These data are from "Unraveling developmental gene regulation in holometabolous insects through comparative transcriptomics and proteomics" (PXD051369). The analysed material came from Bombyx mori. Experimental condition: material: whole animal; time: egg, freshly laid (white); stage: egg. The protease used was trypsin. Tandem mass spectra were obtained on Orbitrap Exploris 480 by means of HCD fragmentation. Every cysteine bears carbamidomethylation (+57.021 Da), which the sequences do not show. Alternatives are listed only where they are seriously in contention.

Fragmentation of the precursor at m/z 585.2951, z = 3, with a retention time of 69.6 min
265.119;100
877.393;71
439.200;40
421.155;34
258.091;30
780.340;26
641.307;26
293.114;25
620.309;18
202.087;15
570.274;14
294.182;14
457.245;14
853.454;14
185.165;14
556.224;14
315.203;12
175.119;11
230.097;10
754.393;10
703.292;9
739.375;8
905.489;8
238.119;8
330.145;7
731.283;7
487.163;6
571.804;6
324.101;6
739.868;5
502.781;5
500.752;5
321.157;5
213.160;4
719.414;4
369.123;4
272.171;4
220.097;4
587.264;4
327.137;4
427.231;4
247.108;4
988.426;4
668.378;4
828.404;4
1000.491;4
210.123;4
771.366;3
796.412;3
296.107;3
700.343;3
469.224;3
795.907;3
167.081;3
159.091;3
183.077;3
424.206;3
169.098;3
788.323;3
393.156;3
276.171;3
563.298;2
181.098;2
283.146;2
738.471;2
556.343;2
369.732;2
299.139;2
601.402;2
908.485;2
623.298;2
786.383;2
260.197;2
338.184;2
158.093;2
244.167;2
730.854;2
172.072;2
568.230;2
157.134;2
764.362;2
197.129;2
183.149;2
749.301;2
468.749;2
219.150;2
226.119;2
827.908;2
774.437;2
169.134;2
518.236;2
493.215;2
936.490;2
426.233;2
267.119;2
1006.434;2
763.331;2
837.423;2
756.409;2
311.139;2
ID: VLSRPDANM(+15.99)LATMYR
Est. probability: 99%
Theoretical neutral mass: 1752.8651 Da; Error: -0.9 ppm; Bond coverage: 10 of 14; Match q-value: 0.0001; Protein: Prohibitin (693108, Q2F5N1); Observed mass: 1752.863 Da; Order taken from the database: S3-D6, A7-N8
Interpreted peaks: 158.093: y(1)-NH3, 175.119: y(1), 185.165: a(2), 213.160: b(2), 321.157: y(5) 2+, 338.184: y(2), 427.231: b(8) 2+, 469.224: y(3), 500.752: b(9) 2+, 570.274: y(4), 623.298: y(5)-H2O, 641.307: y(5), 668.378: b(6), 700.343: b(13)-NH3 2+, 754.393: y(6), 771.366: y(13) 2+, 795.907: y(14)-CH4SO 2+, 796.412: y(14)-CH4SO 2+ 13C, 827.908: y(14) 2+, 853.454: b(8), 936.490: b(9)-CH4SO, 1000.491: b(9)